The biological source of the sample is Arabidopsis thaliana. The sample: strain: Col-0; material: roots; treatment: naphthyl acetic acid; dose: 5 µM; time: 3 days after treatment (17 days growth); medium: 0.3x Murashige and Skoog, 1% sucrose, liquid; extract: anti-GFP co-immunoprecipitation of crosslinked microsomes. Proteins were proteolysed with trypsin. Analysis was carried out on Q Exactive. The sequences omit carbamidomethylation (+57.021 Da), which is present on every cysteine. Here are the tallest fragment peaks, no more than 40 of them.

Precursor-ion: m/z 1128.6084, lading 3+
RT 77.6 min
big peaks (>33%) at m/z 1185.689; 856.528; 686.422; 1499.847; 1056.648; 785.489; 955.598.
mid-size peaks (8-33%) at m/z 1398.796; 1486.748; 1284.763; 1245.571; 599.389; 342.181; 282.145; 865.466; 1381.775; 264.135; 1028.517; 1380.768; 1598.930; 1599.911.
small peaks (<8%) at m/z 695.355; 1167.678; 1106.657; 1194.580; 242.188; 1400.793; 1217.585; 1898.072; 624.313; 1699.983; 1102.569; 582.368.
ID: LKPPFPANAGLYGCPTTVTNVETVAVSPTILR - 0.90
Elemental formula: C153H247N39O45S; Calculated mass: 3382.7959 Da; Precursor error: +2.2 ppm; Intensity explained: 82%; Backbone bonds with an ion: 14 of 31; From protein: NADH dehydrogenase [ubiquinone] flavoprotein 1, mitochondrial (At5g08530, Q9FNN5); Protein positions: 248-279; Taxon: Arabidopsis thaliana; Precursor neutral mass: 3382.803 Da
Annotation:
599.389 → y5
686.422 → y6
785.489 → y7
856.528 → y8
955.598 → y9
1056.648 → y10
1185.689 → y11
1284.763 → y12
1398.796 → y13
1499.847 → y14
1598.930 → y15
1699.983 → y16
1898.072 → y18
242.188 → b2
1486.748 → b14
582.368 → y5-NH3
1167.678 → y11-H2O
1381.775 → y13-NH3
342.181 → PPF internal
624.313 → PPFPAN internal